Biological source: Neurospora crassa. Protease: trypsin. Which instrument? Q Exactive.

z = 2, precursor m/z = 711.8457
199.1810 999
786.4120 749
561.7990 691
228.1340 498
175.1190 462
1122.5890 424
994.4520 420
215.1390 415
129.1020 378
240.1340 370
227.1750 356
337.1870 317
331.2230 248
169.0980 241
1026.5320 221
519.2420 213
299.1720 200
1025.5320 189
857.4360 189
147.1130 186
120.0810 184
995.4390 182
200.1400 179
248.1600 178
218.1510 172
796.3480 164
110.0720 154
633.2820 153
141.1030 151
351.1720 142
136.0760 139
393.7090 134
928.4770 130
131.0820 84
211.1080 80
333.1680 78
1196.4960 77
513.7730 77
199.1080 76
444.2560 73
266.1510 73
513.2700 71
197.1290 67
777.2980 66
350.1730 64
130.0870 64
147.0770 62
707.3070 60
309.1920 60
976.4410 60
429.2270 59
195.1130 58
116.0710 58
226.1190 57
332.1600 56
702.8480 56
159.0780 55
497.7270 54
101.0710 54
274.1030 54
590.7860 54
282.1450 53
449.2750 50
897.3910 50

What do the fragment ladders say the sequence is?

With m/z 711.8457 and charge 2+, the precursor has a neutral mass of 1421.677 Da.

y ladder as read from the C-terminus, with water plus a proton (19.018) as the base:
y1 147.1130: +128.0952 = K
y2 218.1510: +71.0380 = A
y? 519.2420: +301.0910 = possibly D + W
y? 633.2820: +114.0400 = N
y? 796.3480: +163.0660 = Y
y? 897.3910: +101.0430 = T
y? 994.4520: +97.0610 = P
y? 1196.4960: +202.0440 = possibly D + S
Whole peptide (MH+) minus the last y ion: 226.19 = a gap consistent with L/I + L/I

The b series is read from the N-terminus and starts from a proton (1.007):
b2 227.1750: +226.1677 = a gap consistent with L/I + L/I
b4 429.2270: +202.0520 = possibly D + S

The steps fix <226.1677><202.0520>PTYN<301.0910>AK, where a mass stands for residues that they leave open.

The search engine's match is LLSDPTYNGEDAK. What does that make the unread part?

- LL: calculated 226.168, observed 226.1677
- SD: calculated 202.059, observed 202.0520
- GED: calculated 301.091, observed 301.0910
Its calculated mass is 1421.667 Da, and the precursor gives 1421.677.

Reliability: 0.90
Peak identities: {"y(1)": 147.1130, "y(2)": 218.1510, "y(5)": 519.2420, "y(6)": 633.2820, "y(7)": 796.3480, "y(8)": 897.3910, "y(9)": 994.4520, "y(9)^2": 497.7270, "y(11)": 1196.4960, "b(2)": 227.1750, "b(4)": 429.2270, "y(1)-H2O": 129.1020, "y(1)-NH3": 130.0870, "y(2)-H2O": 200.1400, "y(9)-H2O": 976.4410, "a(2)": 199.1810, "prec-H2O^2": 702.8480, "imm(Y)": 136.0760}